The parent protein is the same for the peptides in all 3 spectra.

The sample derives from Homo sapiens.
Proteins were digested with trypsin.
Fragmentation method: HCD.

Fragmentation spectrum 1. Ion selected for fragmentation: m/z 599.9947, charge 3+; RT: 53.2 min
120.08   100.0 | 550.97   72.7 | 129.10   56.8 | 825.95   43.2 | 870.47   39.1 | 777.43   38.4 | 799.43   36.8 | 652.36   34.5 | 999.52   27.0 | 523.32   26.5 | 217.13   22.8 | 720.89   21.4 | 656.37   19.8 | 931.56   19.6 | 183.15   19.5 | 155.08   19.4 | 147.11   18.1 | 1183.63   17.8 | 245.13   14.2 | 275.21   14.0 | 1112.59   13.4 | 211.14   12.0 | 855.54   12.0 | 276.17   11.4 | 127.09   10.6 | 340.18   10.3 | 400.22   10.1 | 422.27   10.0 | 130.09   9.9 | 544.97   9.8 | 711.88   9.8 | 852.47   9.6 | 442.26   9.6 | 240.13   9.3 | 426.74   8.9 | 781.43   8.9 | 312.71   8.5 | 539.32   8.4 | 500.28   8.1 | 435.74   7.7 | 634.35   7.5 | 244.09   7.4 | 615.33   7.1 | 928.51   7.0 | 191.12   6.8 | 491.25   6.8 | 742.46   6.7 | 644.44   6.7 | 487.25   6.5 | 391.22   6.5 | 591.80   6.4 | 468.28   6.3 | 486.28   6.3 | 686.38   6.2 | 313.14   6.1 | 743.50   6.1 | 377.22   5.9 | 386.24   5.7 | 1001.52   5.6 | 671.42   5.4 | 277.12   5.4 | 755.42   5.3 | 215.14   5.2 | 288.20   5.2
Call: FPLEKALEAFETFKK
Est. probability: 99%
Ion assignments:
- y1 +K, 147.11
- y2 +K, 275.21
- y3 +F, 422.27
- y4 +T, 523.32
- y5 +E, 652.36
- y6 +F, 799.43
- y6(2+), 400.22
- y7 +A, 870.47
- y7(2+), 435.74
- y8 +E, 999.52
- y9 +L, 1112.59
- y10 +A, 1183.63
- y11(2+) +K, 656.37
- y12(2+) +E, 720.89
- y13(2+) +L, 777.43
- y14(2+) +P, 825.95
- y14(3+), 550.97
- b2 +FP, 245.13
- b4 +LE, 487.25
- b6 +KA, 686.38
- b8 +LE, 928.51
- b9(2+) +A, 500.28
- y1-H2O, 129.10
- y1-NH3, 130.09
- y5-H2O, 634.35
- y7-H2O, 852.47
- y8-H2O(2+), 491.25
- y12-H2O(2+), 711.88
- a2, 217.13
- PL-CO internal, 183.15
- PL internal, 211.14
- FK internal, 276.17
- FE internal, 277.12
- PLE internal, 340.18
- LEKA internal, 442.26
- PLEK internal, 468.28
- PLEKA internal, 539.32
- Imm-F, 120.08

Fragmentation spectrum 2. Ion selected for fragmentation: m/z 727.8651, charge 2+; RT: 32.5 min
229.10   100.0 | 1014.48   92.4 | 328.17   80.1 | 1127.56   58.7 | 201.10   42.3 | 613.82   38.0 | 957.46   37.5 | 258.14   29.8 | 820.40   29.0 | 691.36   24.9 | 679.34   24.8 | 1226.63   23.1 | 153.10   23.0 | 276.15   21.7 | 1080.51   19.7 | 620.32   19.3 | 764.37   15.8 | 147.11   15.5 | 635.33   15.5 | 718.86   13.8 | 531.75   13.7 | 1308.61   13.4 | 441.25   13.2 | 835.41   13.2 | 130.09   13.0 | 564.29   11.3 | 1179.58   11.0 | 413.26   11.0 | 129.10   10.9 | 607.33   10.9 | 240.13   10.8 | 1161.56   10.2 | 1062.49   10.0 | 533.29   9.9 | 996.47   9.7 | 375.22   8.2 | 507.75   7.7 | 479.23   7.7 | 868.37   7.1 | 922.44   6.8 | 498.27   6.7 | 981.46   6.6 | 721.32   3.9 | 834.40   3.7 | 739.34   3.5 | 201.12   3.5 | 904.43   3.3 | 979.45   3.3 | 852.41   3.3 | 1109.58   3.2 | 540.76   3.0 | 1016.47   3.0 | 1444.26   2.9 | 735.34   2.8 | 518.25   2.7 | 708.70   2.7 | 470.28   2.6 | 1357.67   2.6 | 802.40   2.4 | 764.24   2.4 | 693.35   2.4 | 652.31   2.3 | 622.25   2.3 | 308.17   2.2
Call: PMVLGHEASGTVEK
Est. probability: 99%
Ion assignments:
- y1 +K, 147.11
- y2 +E, 276.15
- y3 +V, 375.22
- y5 +GT, 533.29
- y6 +S, 620.32
- y7 +A, 691.36
- y8 +E, 820.40
- y9 +H, 957.46
- y9(2+), 479.23
- y10 +G, 1014.48
- y10(2+), 507.75
- y11 +L, 1127.56
- y11(2+), 564.29
- y12 +V, 1226.63
- y12(2+), 613.82
- y13 +M, 1357.67
- y13(2+), 679.34
- b2 +PM, 229.10
- b3 +V, 328.17
- b4 +L, 441.25
- b5 +G, 498.27
- b6 +H, 635.33
- b7 +E, 764.37
- b8 +A, 835.41
- b9 +S, 922.44
- b10 +G, 979.45
- b11 +T, 1080.51
- b11(2+), 540.76
- b12 +V, 1179.58
- b13 +E, 1308.61
- y1-H2O, 129.10
- y1-NH3, 130.09
- y2-H2O, 258.14
- y8-H2O, 802.40
- y10-H2O, 996.47
- b9-H2O, 904.43
- b11-H2O, 1062.49
- b11-H2O(2+), 531.75
- b12-H2O, 1161.56
- a2, 201.10
- a4, 413.26
- a5, 470.28
- a6, 607.33
- parent-H2O(2+), 718.86
- TV internal, 201.12
- LGH internal, 308.17

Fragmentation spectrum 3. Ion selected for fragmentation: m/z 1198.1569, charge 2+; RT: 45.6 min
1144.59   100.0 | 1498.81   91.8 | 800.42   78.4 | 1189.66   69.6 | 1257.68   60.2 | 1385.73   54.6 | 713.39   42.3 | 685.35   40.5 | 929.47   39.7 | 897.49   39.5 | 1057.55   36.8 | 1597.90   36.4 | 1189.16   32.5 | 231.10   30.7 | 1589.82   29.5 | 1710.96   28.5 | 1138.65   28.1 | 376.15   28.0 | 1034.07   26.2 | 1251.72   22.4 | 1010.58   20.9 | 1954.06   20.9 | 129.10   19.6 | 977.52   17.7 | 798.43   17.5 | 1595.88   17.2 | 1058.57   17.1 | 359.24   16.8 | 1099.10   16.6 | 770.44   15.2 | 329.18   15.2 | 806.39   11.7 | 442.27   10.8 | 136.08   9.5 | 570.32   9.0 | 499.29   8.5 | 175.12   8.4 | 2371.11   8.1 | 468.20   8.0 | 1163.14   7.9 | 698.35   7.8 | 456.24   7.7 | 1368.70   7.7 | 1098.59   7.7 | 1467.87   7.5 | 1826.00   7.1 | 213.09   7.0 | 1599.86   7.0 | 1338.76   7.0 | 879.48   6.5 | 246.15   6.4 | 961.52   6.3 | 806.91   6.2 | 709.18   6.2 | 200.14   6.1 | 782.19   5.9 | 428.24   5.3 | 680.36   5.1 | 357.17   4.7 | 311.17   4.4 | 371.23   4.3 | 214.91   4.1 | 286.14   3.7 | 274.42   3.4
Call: AKEIGADLVLQISKESPQEIAR
Est. probability: 99%
Ion assignments:
- y1 +R, 175.12
- y2 +A, 246.15
- y3 +I, 359.24
- y6 +PQE, 713.39
- y7 +S, 800.42
- y8 +E, 929.47
- y9 +K, 1057.55
- y10 +S, 1144.59
- y11 +I, 1257.68
- y12 +Q, 1385.73
- y13 +L, 1498.81
- y14 +V, 1597.90
- y15 +L, 1710.96
- y16 +D, 1826.00
- y18 +GA, 1954.06
- y18(2+), 977.52
- y19(2+) +I, 1034.07
- y20(2+) +E, 1098.59
- b2 +AK, 200.14
- b3 +E, 329.18
- b4 +I, 442.27
- b5 +G, 499.29
- b6 +A, 570.32
- b7 +D, 685.35
- b8 +L, 798.43
- b9 +V, 897.49
- b10 +L, 1010.58
- b11 +Q, 1138.65
- b12 +I, 1251.72
- b13 +S, 1338.76
- b15 +KE, 1595.88
- y12-NH3, 1368.70
- b3-H2O, 311.17
- b9-H2O, 879.48
- a8, 770.44
- parent-H2O(2+), 1189.16
- parent-NH3(2+), 1189.66
- IGAD internal, 357.17
- KEI internal, 371.23
- KEIG internal, 428.24

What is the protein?
Sorbitol dehydrogenase (SORD, Q00796).

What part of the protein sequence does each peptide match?
PMVLGHEASGTVEK (65-78), AKEIGADLVLQISKESPQEIAR (213-234), FPLEKALEAFETFKK (326-340).

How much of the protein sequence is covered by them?
Together they cover 51 out of 357 residues (14%).